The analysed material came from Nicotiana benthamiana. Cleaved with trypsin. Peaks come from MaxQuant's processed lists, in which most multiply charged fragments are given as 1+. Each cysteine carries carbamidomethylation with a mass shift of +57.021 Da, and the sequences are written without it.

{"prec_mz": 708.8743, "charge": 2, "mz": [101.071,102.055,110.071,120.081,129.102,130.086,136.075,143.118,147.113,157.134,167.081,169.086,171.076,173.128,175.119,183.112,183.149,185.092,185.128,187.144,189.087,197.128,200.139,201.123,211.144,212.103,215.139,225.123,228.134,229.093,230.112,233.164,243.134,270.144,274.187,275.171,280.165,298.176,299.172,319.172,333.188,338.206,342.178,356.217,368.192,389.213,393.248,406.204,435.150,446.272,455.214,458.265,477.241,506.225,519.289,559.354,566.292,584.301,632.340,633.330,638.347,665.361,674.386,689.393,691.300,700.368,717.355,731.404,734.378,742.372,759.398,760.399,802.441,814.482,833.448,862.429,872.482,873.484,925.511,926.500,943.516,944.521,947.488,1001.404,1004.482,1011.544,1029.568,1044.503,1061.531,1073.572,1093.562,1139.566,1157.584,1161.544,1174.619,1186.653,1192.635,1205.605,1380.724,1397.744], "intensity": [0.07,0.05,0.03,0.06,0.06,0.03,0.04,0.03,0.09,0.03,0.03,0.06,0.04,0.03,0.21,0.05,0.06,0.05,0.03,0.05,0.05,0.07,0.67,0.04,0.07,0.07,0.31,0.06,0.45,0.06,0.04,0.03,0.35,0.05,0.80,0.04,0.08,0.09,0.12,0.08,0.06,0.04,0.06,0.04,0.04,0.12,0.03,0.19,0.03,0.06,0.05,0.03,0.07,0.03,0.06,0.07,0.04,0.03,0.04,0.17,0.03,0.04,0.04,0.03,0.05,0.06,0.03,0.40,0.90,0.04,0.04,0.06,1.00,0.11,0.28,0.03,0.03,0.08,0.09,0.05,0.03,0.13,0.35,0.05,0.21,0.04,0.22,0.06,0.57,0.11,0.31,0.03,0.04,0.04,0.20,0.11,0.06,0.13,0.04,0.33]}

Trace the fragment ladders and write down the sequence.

The precursor has m/z 708.8743 and charge 2+, which gives a neutral mass of 1415.734 Da.

y series read C-terminus first; origin at water plus a proton (19.018):
y1 175.119: +156.101 = R
y3 319.172: +144.053 = perhaps G + S (order unknown)
y4 406.204: +87.032 = S
y5 519.289: +113.085 = L/I
y6 633.330: +114.041 = N
y7 734.378: +101.048 = T
y8 833.448: +99.070 = V
y9 947.488: +114.040 = N
y10 1061.531: +114.043 = N
y11 1174.619: +113.088 = L/I
Spacing between the final y ion and MH+: 242.12 = perhaps E + L/I, or K + N (order unknown)

Stepping through the b ions from the N-terminus, beginning from a proton (1.007):
b2 243.134: +242.127 = perhaps E + L/I, or K + N (order unknown)
b3 356.217: +113.083 = L/I
b5 584.301: +228.084 = perhaps M + P, or N + N (order unknown)
b(n) 1011.544: +427.243 = residues not identified by this step

What the steps support is <242.127>LNNVTNLS<144.053>R; they leave the rest open. L stands for leucine or isoleucine, which have the same mass.

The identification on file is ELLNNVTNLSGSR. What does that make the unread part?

242.127 = EL (calculated 242.127)
144.053 = GS (calculated 144.053)
Its calculated mass is 1415.737 Da, and the precursor gives 1415.734.

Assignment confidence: 99%
Fragment annotation: a1 (102.06), y1 (175.12), a2 (215.14), b2-18 (225.12), b2 (243.13), y3 (319.17), b3-18 (338.21), LNN internal (342.18), b3 (356.22), y4 (406.20), y5 (519.29), b5-18 (566.29), b5 (584.30), y6 (633.33), b6-18 (665.36), precursor-17(2+) (700.37), y7-17 (717.36), y7 (734.38), y8 (833.45), y9 (947.49), b9 (1011.54), y10-17 (1044.50), y10 (1061.53), y11-17 (1157.58), y11 (1174.62)